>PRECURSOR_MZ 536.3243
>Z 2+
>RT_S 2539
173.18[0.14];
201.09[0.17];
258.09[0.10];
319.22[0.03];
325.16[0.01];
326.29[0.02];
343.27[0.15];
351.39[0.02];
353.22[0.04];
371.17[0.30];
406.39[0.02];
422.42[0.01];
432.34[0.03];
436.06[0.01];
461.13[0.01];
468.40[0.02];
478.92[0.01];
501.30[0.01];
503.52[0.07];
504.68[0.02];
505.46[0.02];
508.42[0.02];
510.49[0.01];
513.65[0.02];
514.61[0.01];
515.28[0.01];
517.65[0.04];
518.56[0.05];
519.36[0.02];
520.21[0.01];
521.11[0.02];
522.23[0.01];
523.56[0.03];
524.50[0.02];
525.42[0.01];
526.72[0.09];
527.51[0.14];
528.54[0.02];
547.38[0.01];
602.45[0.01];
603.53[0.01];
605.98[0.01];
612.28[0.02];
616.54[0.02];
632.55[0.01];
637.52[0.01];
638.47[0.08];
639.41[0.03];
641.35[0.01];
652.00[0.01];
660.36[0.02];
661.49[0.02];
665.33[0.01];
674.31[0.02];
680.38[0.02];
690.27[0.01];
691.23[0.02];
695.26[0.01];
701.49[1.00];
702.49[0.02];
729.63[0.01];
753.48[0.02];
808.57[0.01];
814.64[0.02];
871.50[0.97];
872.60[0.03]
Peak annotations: 319.22 -> y3 +ATK, 432.34 -> y4 +I, 701.49 -> y7 +PTA, 871.50 -> y9 +GL, 201.09 -> b2 +TV, 258.09 -> b3 +G, 371.17 -> b4 +L, 353.22 -> b4-H2O, 173.18 -> a2, 343.27 -> a4, 527.51 -> precursor-H2O(2+), 702.49 -> y7 13C, 872.60 -> y9 13C
Candidates, best first:
#1 TVGLPTAIATK (almost certain)
Modified residues: none; Formula: C48H86N12O15; Theoretical neutral mass: 1070.6336 Da; Explained intensity: 75%; Cleavages seen: 5 of 10; Neutral mass: 1070.634 Da; Order taken from the database: T1-V2, P5-A7, A9-K11

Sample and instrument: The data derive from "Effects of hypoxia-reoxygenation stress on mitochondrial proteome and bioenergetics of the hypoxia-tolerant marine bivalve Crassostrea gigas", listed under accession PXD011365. This one is from Magallana gigas. Conditions of this sample: material: gill mitochondria. For digestion, trypsin was used. Precursors were fragmented using CID. Fragment tolerance: 0.5 m/z.